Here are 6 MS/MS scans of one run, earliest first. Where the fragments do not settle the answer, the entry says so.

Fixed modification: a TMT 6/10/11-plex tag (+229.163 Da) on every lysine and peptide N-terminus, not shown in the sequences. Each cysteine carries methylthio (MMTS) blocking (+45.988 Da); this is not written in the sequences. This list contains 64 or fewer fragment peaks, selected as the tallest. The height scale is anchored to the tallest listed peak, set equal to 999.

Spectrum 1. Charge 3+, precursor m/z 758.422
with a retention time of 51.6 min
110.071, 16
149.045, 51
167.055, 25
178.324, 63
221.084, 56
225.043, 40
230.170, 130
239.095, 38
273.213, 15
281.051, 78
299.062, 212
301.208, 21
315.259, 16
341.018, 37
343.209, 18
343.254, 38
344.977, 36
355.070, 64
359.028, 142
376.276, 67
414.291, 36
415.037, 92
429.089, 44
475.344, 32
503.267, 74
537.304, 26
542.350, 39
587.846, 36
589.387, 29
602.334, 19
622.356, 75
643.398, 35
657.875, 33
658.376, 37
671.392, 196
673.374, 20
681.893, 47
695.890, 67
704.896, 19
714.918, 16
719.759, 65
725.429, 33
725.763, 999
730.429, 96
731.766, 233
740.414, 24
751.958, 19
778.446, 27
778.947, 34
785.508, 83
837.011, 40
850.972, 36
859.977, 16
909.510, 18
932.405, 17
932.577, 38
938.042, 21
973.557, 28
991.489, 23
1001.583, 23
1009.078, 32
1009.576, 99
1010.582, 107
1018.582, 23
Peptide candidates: {"AS[Phospho]N[Deamidated]VAGSKSFPVNVK": 0.50, "something else": 0.50}
Matched peaks:
110.071, 16 [?]
149.045, 51 [?]
167.055, 25 [?]
178.324, 63 [?]
221.084, 56 [?]
225.043, 40 [?]
230.170, 130 [cleaved tag]
239.095, 38 [?]
273.213, 15 [a1]
281.051, 78 [?]
299.062, 212 [?]
301.208, 21 [b1]
315.259, 16 [?]
341.018, 37 [?]
343.209, 18 [?]
343.254, 38 [?]
344.977, 36 [?]
355.070, 64 [?]
359.028, 142 [?]
376.276, 67 [y1]
414.291, 36 [?]
415.037, 92 [?]
429.089, 44 [?]
475.344, 32 [y2]
503.267, 74 [?]
537.304, 26 [?]
542.350, 39 [?]
587.846, 36 [?]
589.387, 29 [y3]
602.334, 19 [?]
622.356, 75 [b9-H3PO4(2+)]
643.398, 35 [?]
657.875, 33 [?]
658.376, 37 [?]
671.392, 196 [?]
673.374, 20 [?]
681.893, 47 [?]
695.890, 67 [b10-H3PO4(2+)]
704.896, 19 [?]
714.918, 16 [?]
719.759, 65 [?]
725.429, 33 [?]
725.763, 999 [precursor-H3PO4(3+)]
730.429, 96 [?]
731.766, 233 [?]
740.414, 24 [?]
751.958, 19 [y10-H2O(2+)]
778.446, 27 [?]
778.947, 34 [?]
785.508, 83 [y5]
837.011, 40 [y12-H2O(2+)]
850.972, 36 [b13-H3PO4(2+)]
859.977, 16 [?]
909.510, 18 [?]
932.405, 17 [?]
932.577, 38 [y6]
938.042, 21 [y14-H3PO4(2+)]
973.557, 28 [?]
991.489, 23 [?]
1001.583, 23 [?]
1009.078, 32 [?]
1009.576, 99 [?]
1010.582, 107 [?]
1018.582, 23 [?]

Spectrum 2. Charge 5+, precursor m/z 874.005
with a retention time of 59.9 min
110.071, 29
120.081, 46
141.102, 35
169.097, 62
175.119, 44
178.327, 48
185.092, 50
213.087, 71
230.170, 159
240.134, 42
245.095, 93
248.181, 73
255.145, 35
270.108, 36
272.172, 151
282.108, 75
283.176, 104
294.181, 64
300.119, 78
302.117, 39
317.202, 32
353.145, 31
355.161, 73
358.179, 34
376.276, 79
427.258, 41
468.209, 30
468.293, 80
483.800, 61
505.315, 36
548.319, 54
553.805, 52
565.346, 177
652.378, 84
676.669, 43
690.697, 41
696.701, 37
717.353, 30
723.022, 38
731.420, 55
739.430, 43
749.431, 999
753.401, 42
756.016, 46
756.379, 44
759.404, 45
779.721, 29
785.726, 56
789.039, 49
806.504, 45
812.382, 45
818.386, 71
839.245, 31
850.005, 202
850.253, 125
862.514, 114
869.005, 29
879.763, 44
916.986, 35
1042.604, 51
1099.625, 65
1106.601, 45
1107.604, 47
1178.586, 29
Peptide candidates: {"SPLRTS[Phospho]LSSLRS[Phospho]EHSNGTVAPDS[Phospho]PAADGPM[Oxidation]LPSPPVPR": 0.05, "SPLRTS[Phospho]LSSLRSEHS[Phospho]NGTVAPDS[Phospho]PAADGPM[Oxidation]LPSPPVPR": 0.05, "SPLRTS[Phospho]LS[Phospho]SLRSEHSNGTVAPDS[Phospho]PAADGPM[Oxidation]LPSPPVPR": 0.05, "SPLRTS[Phospho]LSS[Phospho]LRSEHSNGTVAPDS[Phospho]PAADGPM[Oxidation]LPSPPVPR": 0.05, "something else": 0.80}
The doubt is over which residue is modified.
Matched peaks (best match):
110.071, 29 [Imm-H]
120.081, 46 [?]
141.102, 35 [AP-CO internal]
169.097, 62 [AP internal]
175.119, 44 [y1]
178.327, 48 [?]
185.092, 50 [PS internal]
213.087, 71 [PD internal]
230.170, 159 [cleaved tag]
240.134, 42 [PAA internal]
245.095, 93 [PM[Oxidation] internal]
248.181, 73 [?]
255.145, 35 [y2-NH3]
270.108, 36 [DGP internal]
272.172, 151 [y2]
282.108, 75 [?]
283.176, 104 [y5(2+)]
294.181, 64 [PPV internal]
300.119, 78 [?]
302.117, 39 [GPM[Oxidation] internal]
317.202, 32 [b1]
353.145, 31 [?]
355.161, 73 [PAAD internal]
358.179, 34 [PM[Oxidation]L internal]
376.276, 79 [?]
427.258, 41 [b6-H3PO4(2+)]
468.209, 30 [?]
468.293, 80 [y4]
483.800, 61 [b7-H3PO4(2+)]
505.315, 36 [?]
548.319, 54 [y5-NH3]
553.805, 52 [y10(2+)]
565.346, 177 [y5]
652.378, 84 [y6]
676.669, 43 [?]
690.697, 41 [?]
696.701, 37 [?]
717.353, 30 [?]
723.022, 38 [?]
731.420, 55 [y7-H2O]
739.430, 43 [?]
749.431, 999 [y7]
753.401, 42 [?]
756.016, 46 [?]
756.379, 44 [?]
759.404, 45 [?]
779.721, 29 [?]
785.726, 56 [?]
789.039, 49 [?]
806.504, 45 [?]
812.382, 45 [?]
818.386, 71 [?]
839.245, 31 [?]
850.005, 202 [?]
850.253, 125 [?]
862.514, 114 [y8]
869.005, 29 [?]
879.763, 44 [?]
916.986, 35 [?]
1042.604, 51 [y10-CH4SO]
1099.625, 65 [y11-CH4SO]
1106.601, 45 [y10]
1107.604, 47 [y10+i]
1178.586, 29 [?]

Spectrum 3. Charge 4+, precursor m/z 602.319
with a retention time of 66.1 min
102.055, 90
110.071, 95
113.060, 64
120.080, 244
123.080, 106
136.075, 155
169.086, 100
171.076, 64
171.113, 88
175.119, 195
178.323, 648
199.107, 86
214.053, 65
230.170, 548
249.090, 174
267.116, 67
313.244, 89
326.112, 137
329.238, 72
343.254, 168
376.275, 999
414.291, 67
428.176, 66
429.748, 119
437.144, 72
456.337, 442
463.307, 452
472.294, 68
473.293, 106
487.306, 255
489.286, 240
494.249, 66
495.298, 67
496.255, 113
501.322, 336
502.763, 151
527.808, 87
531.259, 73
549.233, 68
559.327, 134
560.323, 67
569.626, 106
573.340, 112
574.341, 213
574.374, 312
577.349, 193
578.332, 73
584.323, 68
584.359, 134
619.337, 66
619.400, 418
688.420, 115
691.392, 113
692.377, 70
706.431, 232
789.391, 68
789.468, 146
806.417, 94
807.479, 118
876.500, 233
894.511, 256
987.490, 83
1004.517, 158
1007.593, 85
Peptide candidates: {"LIYSTSLTM[Oxidation]FPTNN[Deamidated]NSK": 0.45, "LIYSTSLTM[Oxidation]FPTNNN[Deamidated]SK": 0.25, "LIYSTSLTM[Oxidation]FPTN[Deamidated]NNSK": 0.25}
The doubt is over which residue is modified.
Matched peaks (best match):
102.055, 90 [?]
110.071, 95 [?]
113.060, 64 [?]
120.080, 244 [Imm-F]
123.080, 106 [?]
136.075, 155 [Imm-Y]
169.086, 100 [?]
171.076, 64 [?]
171.113, 88 [PT-CO internal]
175.119, 195 [?]
178.323, 648 [?]
199.107, 86 [PT internal]
214.053, 65 [?]
230.170, 548 [cleaved tag]
249.090, 174 [TM[Oxidation] internal]
267.116, 67 [?]
313.244, 89 [?]
326.112, 137 [?]
329.238, 72 [?]
343.254, 168 [b1]
376.275, 999 [y1]
414.291, 67 [?]
428.176, 66 [PTNN[Deamidated] internal]
429.748, 119 [?]
437.144, 72 [?]
456.337, 442 [b2]
463.307, 452 [y2]
472.294, 68 [?]
473.293, 106 [?]
487.306, 255 [?]
489.286, 240 [?]
494.249, 66 [y7-NH3(2+)]
495.298, 67 [?]
496.255, 113 [?]
501.322, 336 [?]
502.763, 151 [y7(2+)]
527.808, 87 [?]
531.259, 73 [?]
549.233, 68 [?]
559.327, 134 [?]
560.323, 67 [y3-NH3]
569.626, 106 [?]
573.340, 112 [?]
574.341, 213 [?]
574.374, 312 [?]
577.349, 193 [y3]
578.332, 73 [?]
584.323, 68 [?]
584.359, 134 [?]
619.337, 66 [?]
619.400, 418 [b3]
688.420, 115 [b4-H2O]
691.392, 113 [?]
692.377, 70 [y4]
706.431, 232 [b4]
789.391, 68 [y5-NH3]
789.468, 146 [b5-H2O]
806.417, 94 [y5]
807.479, 118 [b5]
876.500, 233 [b6-H2O]
894.511, 256 [b6]
987.490, 83 [y7-NH3]
1004.517, 158 [y7]
1007.593, 85 [b7]

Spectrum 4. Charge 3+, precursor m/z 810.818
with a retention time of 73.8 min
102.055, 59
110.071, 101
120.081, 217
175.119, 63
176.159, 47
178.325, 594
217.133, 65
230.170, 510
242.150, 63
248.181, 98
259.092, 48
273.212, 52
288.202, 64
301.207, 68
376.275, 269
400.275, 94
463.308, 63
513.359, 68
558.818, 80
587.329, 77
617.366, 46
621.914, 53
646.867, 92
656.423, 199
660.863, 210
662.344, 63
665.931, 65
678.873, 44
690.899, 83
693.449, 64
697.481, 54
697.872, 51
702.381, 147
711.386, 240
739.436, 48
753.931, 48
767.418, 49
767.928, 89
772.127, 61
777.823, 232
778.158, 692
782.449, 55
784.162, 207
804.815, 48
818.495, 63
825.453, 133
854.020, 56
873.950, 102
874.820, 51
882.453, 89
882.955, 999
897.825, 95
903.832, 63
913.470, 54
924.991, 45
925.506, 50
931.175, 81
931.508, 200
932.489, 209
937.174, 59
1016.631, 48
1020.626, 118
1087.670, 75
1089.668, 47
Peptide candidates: {"AVLIASTKS[Phospho]PISFLSK as its M+1 isotope": 0.80, "AVLIAS[Phospho]TKSPISFLSK as its M+1 isotope": 0.05, "something else": 0.15}
The doubt is over which residue is modified.
Source protein: [F-actin]-monooxygenase MICAL3 (Mical3, Q8CJ19)
Matched peaks (best match):
102.055, 59 [?]
110.071, 101 [?]
120.081, 217 [Imm-F]
175.119, 63 [?]
176.159, 47 [?]
178.325, 594 [?]
217.133, 65 [?]
230.170, 510 [cleaved tag]
242.150, 63 [?]
248.181, 98 [?]
259.092, 48 [?]
273.212, 52 [a1]
288.202, 64 [?]
301.207, 68 [b1]
376.275, 269 [y1]
400.275, 94 [b2]
463.308, 63 [y2]
513.359, 68 [b3]
558.818, 80 [?]
587.329, 77 [?]
617.366, 46 [?]
621.914, 53 [b8(2+)]
646.867, 92 [?]
656.423, 199 [b9-H3PO4(2+)]
660.863, 210 [?]
662.344, 63 [?]
665.931, 65 [?]
678.873, 44 [?]
690.899, 83 [?]
693.449, 64 [?]
697.481, 54 [b5]
697.872, 51 [?]
702.381, 147 [?]
711.386, 240 [?]
739.436, 48 [?]
753.931, 48 [b10(2+)]
767.418, 49 [?]
767.928, 89 [?]
772.127, 61 [?]
777.823, 232 [precursor-H3PO4(3+)]
778.158, 692 [precursor-H3PO4(3+)+i]
782.449, 55 [?]
784.162, 207 [?]
804.815, 48 [precursor-NH3(3+)]
818.495, 63 [?]
825.453, 133 [?]
854.020, 56 [?]
873.950, 102 [?]
874.820, 51 [?]
882.453, 89 [?]
882.955, 999 [?]
897.825, 95 [?]
903.832, 63 [?]
913.470, 54 [?]
924.991, 45 [?]
925.506, 50 [?]
931.175, 81 [?]
931.508, 200 [?]
932.489, 209 [?]
937.174, 59 [?]
1016.631, 48 [?]
1020.626, 118 [y7]
1087.670, 75 [?]
1089.668, 47 [?]

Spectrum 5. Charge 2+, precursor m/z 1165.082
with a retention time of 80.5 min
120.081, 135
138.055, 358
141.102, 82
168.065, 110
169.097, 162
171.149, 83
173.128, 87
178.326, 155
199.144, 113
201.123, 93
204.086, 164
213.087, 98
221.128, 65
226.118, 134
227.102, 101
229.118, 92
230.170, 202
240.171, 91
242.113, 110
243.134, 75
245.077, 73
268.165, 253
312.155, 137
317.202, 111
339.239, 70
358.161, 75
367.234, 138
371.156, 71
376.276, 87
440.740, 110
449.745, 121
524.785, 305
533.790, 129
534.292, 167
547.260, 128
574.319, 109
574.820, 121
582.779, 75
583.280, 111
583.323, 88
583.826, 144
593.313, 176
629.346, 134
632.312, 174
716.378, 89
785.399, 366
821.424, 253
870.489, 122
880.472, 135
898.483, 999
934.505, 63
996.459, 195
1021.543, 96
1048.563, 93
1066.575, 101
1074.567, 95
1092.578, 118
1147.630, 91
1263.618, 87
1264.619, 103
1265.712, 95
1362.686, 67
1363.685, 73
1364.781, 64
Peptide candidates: {"SPSQSS[Phospho]LPAVVVETFSATVN": 0.90}
Mods: phosphorylation on S6
Monoisotopic mass: 2328.1453 Da
Source protein: Bridging integrator 1 (Bin1, A0A3Q4EBK4)
Order taken from the database: P2-Q4, S6-L7, P8-V10, V12-N20
Matched peaks:
120.081, 135 [Imm-F]
138.055, 358 [?]
141.102, 82 [?]
168.065, 110 [?]
169.097, 162 [?]
171.149, 83 [?]
173.128, 87 [?]
178.326, 155 [?]
199.144, 113 [?]
201.123, 93 [?]
204.086, 164 [?]
213.087, 98 [?]
221.128, 65 [?]
226.118, 134 [?]
227.102, 101 [?]
229.118, 92 [?]
230.170, 202 [cleaved tag]
240.171, 91 [?]
242.113, 110 [?]
243.134, 75 [?]
245.077, 73 [?]
268.165, 253 [PAV internal]
312.155, 137 [?]
317.202, 111 [b1]
339.239, 70 [?]
358.161, 75 [?]
367.234, 138 [PAVV internal]
371.156, 71 [?]
376.276, 87 [?]
440.740, 110 [?]
449.745, 121 [?]
524.785, 305 [?]
533.790, 129 [?]
534.292, 167 [?]
547.260, 128 [?]
574.319, 109 [?]
574.820, 121 [?]
582.779, 75 [?]
583.280, 111 [?]
583.323, 88 [?]
583.826, 144 [?]
593.313, 176 [?]
629.346, 134 [b4]
632.312, 174 [?]
716.378, 89 [b5]
785.399, 366 [b6-H3PO4]
821.424, 253 [?]
870.489, 122 [?]
880.472, 135 [?]
898.483, 999 [b7-H3PO4]
934.505, 63 [?]
996.459, 195 [b7]
1021.543, 96 [?]
1048.563, 93 [?]
1066.575, 101 [b9-H3PO4]
1074.567, 95 [?]
1092.578, 118 [?]
1147.630, 91 [?]
1263.618, 87 [b10]
1264.619, 103 [b10+i]
1265.712, 95 [?]
1362.686, 67 [b11]
1363.685, 73 [b11+i]
1364.781, 64 [?]

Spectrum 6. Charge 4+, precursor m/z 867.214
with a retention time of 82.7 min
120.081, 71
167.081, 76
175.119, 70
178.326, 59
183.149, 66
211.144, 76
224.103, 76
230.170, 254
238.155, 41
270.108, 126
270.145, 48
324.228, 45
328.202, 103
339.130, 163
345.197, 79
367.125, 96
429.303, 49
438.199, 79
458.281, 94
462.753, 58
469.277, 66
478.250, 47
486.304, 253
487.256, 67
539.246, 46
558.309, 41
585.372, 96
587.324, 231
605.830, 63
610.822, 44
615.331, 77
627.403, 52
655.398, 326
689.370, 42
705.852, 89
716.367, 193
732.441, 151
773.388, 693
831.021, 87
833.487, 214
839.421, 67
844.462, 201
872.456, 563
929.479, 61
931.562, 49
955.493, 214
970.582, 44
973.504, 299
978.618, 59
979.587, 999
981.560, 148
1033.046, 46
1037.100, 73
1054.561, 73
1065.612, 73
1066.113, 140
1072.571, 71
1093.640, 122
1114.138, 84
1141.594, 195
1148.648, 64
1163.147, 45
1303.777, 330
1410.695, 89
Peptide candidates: {"N[Deamidated]LEEGVT[Phospho]VSPGDPEAKPLIFTFVPTLR": 0.90}
Mods: deamidation on N1 and phosphorylation on T7
Monoisotopic mass: 3464.8250 Da
Source protein: Isoform 4 of Muscular LMNA-interacting protein (Mlip, Q5FW52-4)
Order taken from the database: T7-S9, P13-A15, P17-L18, I19-F20, P24-L26
Matched peaks:
120.081, 71 [Imm-F]
167.081, 76 [?]
175.119, 70 [y1]
178.326, 59 [?]
183.149, 66 [PL-CO internal]
211.144, 76 [PL internal]
224.103, 76 [?]
230.170, 254 [cleaved tag]
238.155, 41 [?]
270.108, 126 [PGD internal]
270.145, 48 [?]
324.228, 45 [PLI internal]
328.202, 103 [?]
339.130, 163 [?]
345.197, 79 [b1]
367.125, 96 [?]
429.303, 49 [AK internal]
438.199, 79 [?]
458.281, 94 [b2]
462.753, 58 [?]
469.277, 66 [y4-NH3]
478.250, 47 [?]
486.304, 253 [y4]
487.256, 67 [?]
539.246, 46 [?]
558.309, 41 [?]
585.372, 96 [y5]
587.324, 231 [b3]
605.830, 63 [?]
610.822, 44 [?]
615.331, 77 [?]
627.403, 52 [?]
655.398, 326 [PEAK internal]
689.370, 42 [?]
705.852, 89 [?]
716.367, 193 [b4]
732.441, 151 [y6]
773.388, 693 [b5]
831.021, 87 [y12(2+)]
833.487, 214 [y7]
839.421, 67 [?]
844.462, 201 [a6]
872.456, 563 [b6]
929.479, 61 [?]
931.562, 49 [?]
955.493, 214 [b7-H3PO4]
970.582, 44 [y15-H2O(2+)]
973.504, 299 [?]
978.618, 59 [?]
979.587, 999 [y15(2+)]
981.560, 148 [?]
1033.046, 46 [b16-H3PO4(2+)]
1037.100, 73 [y16(2+)]
1054.561, 73 [b8-H3PO4]
1065.612, 73 [y17(2+)]
1066.113, 140 [y17(2+)+i]
1072.571, 71 [?]
1093.640, 122 [y9]
1114.138, 84 [y18(2+)]
1141.594, 195 [b9-H3PO4]
1148.648, 64 [y19-H2O(2+)]
1163.147, 45 [?]
1303.777, 330 [y11]
1410.695, 89 [b12-H3PO4]

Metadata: Species of origin: Mus musculus. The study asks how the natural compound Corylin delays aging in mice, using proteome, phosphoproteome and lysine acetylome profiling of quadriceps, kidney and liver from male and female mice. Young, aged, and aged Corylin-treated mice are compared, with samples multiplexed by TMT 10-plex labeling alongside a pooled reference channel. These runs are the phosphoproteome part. Recorded for this sample: strain: C57BL/6J; material: quadriceps muscle; extract: TiO2 phosphopeptide enrichment (acetyl-lysine flow-through); sex: male; mixed groups: young, aged, aged + Corylin, pooled reference. The proteins underwent trypsin digestion. Data acquired on Orbitrap Fusion Lumos.